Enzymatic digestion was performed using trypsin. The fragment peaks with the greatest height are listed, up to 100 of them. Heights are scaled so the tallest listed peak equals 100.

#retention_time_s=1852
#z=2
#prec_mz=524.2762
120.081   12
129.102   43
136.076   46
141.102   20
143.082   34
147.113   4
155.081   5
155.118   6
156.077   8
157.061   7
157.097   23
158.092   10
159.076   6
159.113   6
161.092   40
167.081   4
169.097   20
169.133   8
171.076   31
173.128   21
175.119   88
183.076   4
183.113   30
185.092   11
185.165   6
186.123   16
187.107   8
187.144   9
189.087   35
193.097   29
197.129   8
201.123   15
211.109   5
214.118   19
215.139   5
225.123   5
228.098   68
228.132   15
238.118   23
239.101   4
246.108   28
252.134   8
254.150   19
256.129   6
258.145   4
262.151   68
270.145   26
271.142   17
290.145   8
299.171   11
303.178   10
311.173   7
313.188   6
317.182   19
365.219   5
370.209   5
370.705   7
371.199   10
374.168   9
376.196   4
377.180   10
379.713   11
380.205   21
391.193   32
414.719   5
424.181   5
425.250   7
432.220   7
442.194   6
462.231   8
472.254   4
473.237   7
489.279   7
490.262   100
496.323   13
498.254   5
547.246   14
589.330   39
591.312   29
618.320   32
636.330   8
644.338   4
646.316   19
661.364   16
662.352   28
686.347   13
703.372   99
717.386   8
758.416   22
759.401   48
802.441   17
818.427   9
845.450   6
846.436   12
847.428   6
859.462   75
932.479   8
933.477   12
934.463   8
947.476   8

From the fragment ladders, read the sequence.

Precursor record: m/z 524.2762 | charge 2+ | neutral mass 1046.538 Da.

y series (read from the C-terminus; start 19.018, water plus a proton):
y1 175.119: +156.101 = R
y2 290.145: +115.026 = D
y3 391.193: +101.048 = T
y4 490.262: +99.069 = V
y5 589.330: +99.068 = V
y6 703.372: +114.042 = N
y7 802.441: +99.069 = V
y8 859.462: +57.021 = G
From: last y ion; to: whole peptide (MH+); difference: 188.08 = a gap that fits S + T (order open)

b ladder from the N-terminus, baseline proton = 1.007:
b2 189.087: +188.080 = a gap that fits G + M, or S + T (order open)
b3 246.108: +57.021 = G

What the steps support is [gap 188.080]GVNVVTDR; they leave the rest open.

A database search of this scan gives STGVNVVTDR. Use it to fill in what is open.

The gap of 188.080 is ST, calculated 188.080.
The whole peptide comes to 1046.536 Da, against 1046.538 measured.

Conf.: 99%
Ion assignments:
mz,ion
490.262,y4
703.372,y6
175.119,y1
859.462,y8
228.098,b3-H2O
129.102,int(GV-CO)
161.092,a2
589.330,y5
189.087,b2
391.193,y3
171.076,b2-H2O
183.113,int(VT-H2O)
246.108,b3
157.097,int(GV)
173.128,int(VT-CO)
214.118,int(VN)
271.142,int(GVN)
802.441,y7
186.123,int(VN-CO)
201.123,int(VT)
686.347,y6-NH3
158.092,y1-NH3
374.168,y3-NH3
290.145,y2
473.237,y4-NH3
313.188,int(VNV)
159.076,int(TG)
442.194,b5-NH3
370.209,int(GVNV)
472.254,y4-H2O
258.145,int(TGV)
Probably co-isolated: VSTLVDEQR/2 at m/z 523.78, with b2 187.107, y2 303.178, y3 432.220, y4 547.246, y5 646.316, y6 759.401, y8 947.476